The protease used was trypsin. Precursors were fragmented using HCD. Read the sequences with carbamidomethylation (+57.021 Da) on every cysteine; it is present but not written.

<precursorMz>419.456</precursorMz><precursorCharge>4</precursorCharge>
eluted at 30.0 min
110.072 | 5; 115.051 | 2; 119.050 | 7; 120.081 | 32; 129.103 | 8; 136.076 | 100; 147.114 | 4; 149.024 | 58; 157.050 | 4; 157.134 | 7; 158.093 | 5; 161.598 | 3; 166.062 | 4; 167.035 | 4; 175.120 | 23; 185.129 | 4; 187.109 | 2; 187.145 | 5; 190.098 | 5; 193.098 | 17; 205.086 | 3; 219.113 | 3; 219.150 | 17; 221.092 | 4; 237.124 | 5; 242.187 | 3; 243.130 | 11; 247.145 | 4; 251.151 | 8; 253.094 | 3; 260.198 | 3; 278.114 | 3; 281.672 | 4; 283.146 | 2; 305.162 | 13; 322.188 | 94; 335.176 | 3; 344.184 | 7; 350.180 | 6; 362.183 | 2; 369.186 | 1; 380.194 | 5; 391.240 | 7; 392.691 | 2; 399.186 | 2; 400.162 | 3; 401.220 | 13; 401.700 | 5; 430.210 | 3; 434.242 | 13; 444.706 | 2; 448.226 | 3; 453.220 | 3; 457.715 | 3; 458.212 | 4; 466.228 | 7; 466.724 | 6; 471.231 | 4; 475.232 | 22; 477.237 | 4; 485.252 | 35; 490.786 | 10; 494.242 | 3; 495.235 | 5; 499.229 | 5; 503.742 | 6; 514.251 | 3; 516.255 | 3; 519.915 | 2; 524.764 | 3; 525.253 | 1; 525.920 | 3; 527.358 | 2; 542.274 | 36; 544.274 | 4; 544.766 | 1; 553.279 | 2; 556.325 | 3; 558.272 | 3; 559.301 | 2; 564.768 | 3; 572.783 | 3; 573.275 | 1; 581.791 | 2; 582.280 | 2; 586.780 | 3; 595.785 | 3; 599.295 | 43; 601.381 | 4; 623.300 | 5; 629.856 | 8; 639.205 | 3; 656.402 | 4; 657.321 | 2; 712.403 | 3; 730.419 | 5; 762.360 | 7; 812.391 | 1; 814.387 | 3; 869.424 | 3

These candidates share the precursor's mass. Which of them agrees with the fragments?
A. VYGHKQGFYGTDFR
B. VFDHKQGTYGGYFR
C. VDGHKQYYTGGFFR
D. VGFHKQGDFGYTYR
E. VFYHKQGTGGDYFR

The answer is B. Matches (b and y ions) = 6 for A, 13 for B, 4 for C, 3 for D and 9 for E.

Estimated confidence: 0.99
Ions assigned:
- immonium H, 110.07
- internal GG, 115.05
- immonium F, 120.08
- immonium Y, 136.08
- y1-NH3, 158.09
- y2^2, 161.60
- y1, 175.12
- internal YG-CO, 193.10
- a2, 219.15
- internal YG, 221.09
- y3^2, 243.13
- b2, 247.15
- internal DH, 253.09
- internal YGG, 278.11
- y2-NH3, 305.16
- y2, 322.19
- internal FDH, 400.16
- b8-H2O^2, 448.23
- y3, 485.25
- b4, 499.23
- y13^3, 525.92
- y4, 542.27
- b10-H2O^2, 558.27
- b11-H2O^2, 586.78
- b11^2, 595.79
- y5, 599.30
- y11^2, 657.32
- y6, 762.36